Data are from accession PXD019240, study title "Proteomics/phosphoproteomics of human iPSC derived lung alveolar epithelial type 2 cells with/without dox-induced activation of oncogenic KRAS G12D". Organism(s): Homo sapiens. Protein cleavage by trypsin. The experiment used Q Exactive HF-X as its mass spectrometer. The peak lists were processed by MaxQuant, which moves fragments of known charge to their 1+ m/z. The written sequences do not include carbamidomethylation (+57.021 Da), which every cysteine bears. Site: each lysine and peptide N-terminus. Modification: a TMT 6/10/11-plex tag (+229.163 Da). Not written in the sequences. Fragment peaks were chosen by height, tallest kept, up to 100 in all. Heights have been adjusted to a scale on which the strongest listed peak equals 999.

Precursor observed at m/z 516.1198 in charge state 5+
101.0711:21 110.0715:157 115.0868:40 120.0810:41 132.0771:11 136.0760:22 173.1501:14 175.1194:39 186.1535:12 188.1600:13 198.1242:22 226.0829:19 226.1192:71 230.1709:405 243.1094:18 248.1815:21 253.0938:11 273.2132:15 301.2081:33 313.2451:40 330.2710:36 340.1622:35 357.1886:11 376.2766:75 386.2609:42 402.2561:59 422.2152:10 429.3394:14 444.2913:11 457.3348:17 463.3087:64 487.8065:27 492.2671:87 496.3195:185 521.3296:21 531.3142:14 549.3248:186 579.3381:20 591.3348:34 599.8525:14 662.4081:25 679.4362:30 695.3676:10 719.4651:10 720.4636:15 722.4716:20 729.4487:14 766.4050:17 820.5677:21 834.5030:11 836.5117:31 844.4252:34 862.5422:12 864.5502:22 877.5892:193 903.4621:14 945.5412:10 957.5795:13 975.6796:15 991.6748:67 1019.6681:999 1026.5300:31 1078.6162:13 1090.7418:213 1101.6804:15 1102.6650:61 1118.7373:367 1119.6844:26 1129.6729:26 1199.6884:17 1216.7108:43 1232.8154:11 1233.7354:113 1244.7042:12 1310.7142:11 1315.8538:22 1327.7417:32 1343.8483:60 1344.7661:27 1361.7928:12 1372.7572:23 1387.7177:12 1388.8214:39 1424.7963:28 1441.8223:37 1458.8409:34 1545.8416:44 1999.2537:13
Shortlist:
* ATFIKVPQNQNGKSK, probability 99%
PTMs: only the fixed ones
Calculated mass: 2575.5621 Da
Error: +0.2 ppm
Explained intensity: 75%
Bonds covered: 14 of 14
Protein match: Nucleolin (NCL, P19338)
Location: 509-523
Taxon: Homo sapiens
Precursor neutral mass: 2575.563 Da
Order not shown by the fragments: none
Assignments: 376.28 (y1), 463.31 (y2), 820.57 (y3), 877.59 (y4), 496.32 (y5++), 1119.68 (y6), 1233.74 (y7), 1361.79 (y8), 1458.84 (y9), 301.21 (b1), 402.26 (b2), 549.32 (b3), 662.41 (b4), 1019.67 (b5), 1118.74 (b6), 1343.85 (b8), 729.45 (b9++), 487.81 (y5-NH3++), 1101.68 (y6-H2O), 1102.67 (y6-NH3), 1216.71 (y7-NH3), 1344.77 (y8-NH3), 1441.82 (y9-NH3), 531.31 (b3-H2O), 273.21 (a1), 521.33 (a3), 991.67 (a5), 1090.74 (a6), 1315.85 (a8), 198.12 (int. PQ-CO), 226.12 (int. PQ), 243.11 (int. QN), 340.16 (int. PQN), 429.34 (int. KV-CO), 457.33 (int. KV), 719.47 (int. TFIK), 101.07 (imm(Q)), 120.08 (imm(F)), 230.17 (whole tag)